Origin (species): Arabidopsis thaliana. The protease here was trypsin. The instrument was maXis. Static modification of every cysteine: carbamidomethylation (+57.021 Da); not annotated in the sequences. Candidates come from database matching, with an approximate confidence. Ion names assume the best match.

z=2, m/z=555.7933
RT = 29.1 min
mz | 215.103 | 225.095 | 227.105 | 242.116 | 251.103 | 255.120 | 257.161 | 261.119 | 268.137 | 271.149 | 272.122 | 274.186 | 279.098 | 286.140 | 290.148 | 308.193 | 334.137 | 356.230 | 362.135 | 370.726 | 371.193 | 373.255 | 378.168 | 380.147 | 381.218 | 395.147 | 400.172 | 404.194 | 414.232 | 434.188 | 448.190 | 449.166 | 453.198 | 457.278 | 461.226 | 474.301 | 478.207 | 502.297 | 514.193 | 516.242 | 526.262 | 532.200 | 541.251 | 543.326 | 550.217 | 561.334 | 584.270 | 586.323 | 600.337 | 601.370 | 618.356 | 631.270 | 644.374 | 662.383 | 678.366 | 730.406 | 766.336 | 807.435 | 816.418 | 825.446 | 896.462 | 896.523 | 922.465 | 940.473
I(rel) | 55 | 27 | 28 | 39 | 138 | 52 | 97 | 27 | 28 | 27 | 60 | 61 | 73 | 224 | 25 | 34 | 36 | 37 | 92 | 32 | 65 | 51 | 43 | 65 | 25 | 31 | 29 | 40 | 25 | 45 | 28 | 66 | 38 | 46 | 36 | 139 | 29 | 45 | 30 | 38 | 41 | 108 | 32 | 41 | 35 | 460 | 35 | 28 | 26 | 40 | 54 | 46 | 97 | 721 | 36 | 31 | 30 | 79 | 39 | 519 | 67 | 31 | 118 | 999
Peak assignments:
215.10  VD internal
251.10  DY-CO internal
257.16  y2-NH3
274.19  y2
279.10  DY internal
286.14  b3
356.23  y3-NH3
362.14  DYT-H2O internal
373.26  y3
378.17  VDY internal
380.15  DYT internal
453.20  YTST internal
457.28  y4-NH3
474.30  y4
543.33  y5-H2O
561.33  y5
644.37  y6-H2O
662.38  y6
807.44  y7-H2O
825.45  y7
922.47  y8-H2O
940.47  y8
Rank 1: AVDYTSTVVR
Est. probability: 99%
Chemical formula: C48H79N13O17
Explained intensity: 72%
Bond coverage: 7 of 9